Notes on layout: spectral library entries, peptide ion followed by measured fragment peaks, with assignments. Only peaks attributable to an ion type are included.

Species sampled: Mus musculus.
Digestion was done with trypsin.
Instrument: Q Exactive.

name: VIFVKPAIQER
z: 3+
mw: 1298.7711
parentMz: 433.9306
mass: [102.055, 120.081, 175.119, 185.165, 213.160, 219.149, 228.171, 233.165, 247.144, 261.160, 357.200, 412.737, 421.248, 432.220, 544.317, 600.857, 616.342, 696.370, 713.394, 841.488, 940.559]
i: [2, 29, 7, 57, 12, 19, 8, 7, 4, 8, 12, 3, 23, 4, 15, 5, 7, 3, 100, 16, 4]
assignment: ["imm. E", "imm. F", "y1+", "a2+", "b2+", "int FV-CO", "int VK", "int IF-CO", "int FV", "int IF", "y6++", "y7-NH3++", "y7++", "y3+", "y9++", "y10++", "y5+", "y6-NH3+", "y6+", "y7+", "y8+"]
Posterior probability: 99%

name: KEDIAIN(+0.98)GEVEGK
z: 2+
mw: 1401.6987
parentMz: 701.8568
mass: [101.108, 102.055, 129.103, 130.087, 147.113, 186.125, 204.135, 240.134, 258.145, 300.155, 315.167, 333.177, 355.163, 373.172, 432.242, 458.260, 486.259, 529.299, 557.293, 618.308, 642.384, 670.380, 693.339, 733.336, 785.406, 846.422, 917.455, 971.476, 1030.540, 1070.540, 1145.570, 1199.570, 1274.630]
i: [11, 9, 100, 10, 22, 11, 71, 29, 16, 5, 21, 31, 10, 35, 19, 18, 27, 14, 26, 43, 13, 29, 26, 91, 19, 44, 62, 21, 14, 17, 33, 18, 28]
assignment: ["a1+", "imm. E", "y1-H2O+", "y1-NH3+", "y1+", "y2-H2O+", "y2+", "b2-H2O+", "b2+", "int DIA", "y3-H2O+", "y3+", "b3-H2O+", "b3+", "y4+", "a4+", "b4+", "a5+", "b5+", "y6+", "a6+", "b6+", "p-NH3++", "y7+", "b7+", "y8+", "y9+", "b9+", "y10+", "b10+", "y11+", "b11+", "y12+"]
Posterior probability: 99%

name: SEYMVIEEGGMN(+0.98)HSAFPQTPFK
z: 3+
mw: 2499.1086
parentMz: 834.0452
mass: [189.087, 217.082, 219.113, 267.116, 295.111, 380.145, 391.234, 394.179, 492.283, 511.186, 610.255, 717.394, 760.353, 824.876, 864.464, 935.503, 937.433, 1022.530, 1159.600, 1519.700]
i: [44, 82, 11, 22, 31, 100, 60, 13, 14, 27, 13, 60, 20, 21, 16, 9, 11, 20, 11, 8]
assignment: ["a2+", "b2+", "int AF", "int YM-CO", "int YM", "b3+", "y3+", "int YMV", "y4+", "b4+", "b5+", "y6+", "y14++", "y15++", "y7+", "y8+", "y17-NH3++", "y9+", "y10+", "y14+"]
Posterior probability: 98%

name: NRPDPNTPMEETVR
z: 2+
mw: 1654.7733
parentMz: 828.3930
mass: [175.119, 201.124, 254.125, 271.151, 375.234, 466.204, 483.231, 504.276, 693.322, 732.328, 795.367, 819.882, 861.410, 1023.470, 1152.510, 1156.530, 1173.560, 1281.540, 1385.640, 1481.670]
i: [12, 1, 12, 12, 5, 3, 100, 4, 5, 1, 4, 22, 4, 1, 4, 1, 85, 3, 10, 4]
assignment: ["y1+", "int TV", "b2-NH3+", "b2+", "y3+", "b4-NH3+", "b4+", "y4+", "y12++", "b13-H2O++", "b7+", "p-NH3++", "y7+", "b9+", "b10+", "y10-NH3+", "y10+", "b11+", "y12+", "b13+"]
Posterior probability: 99%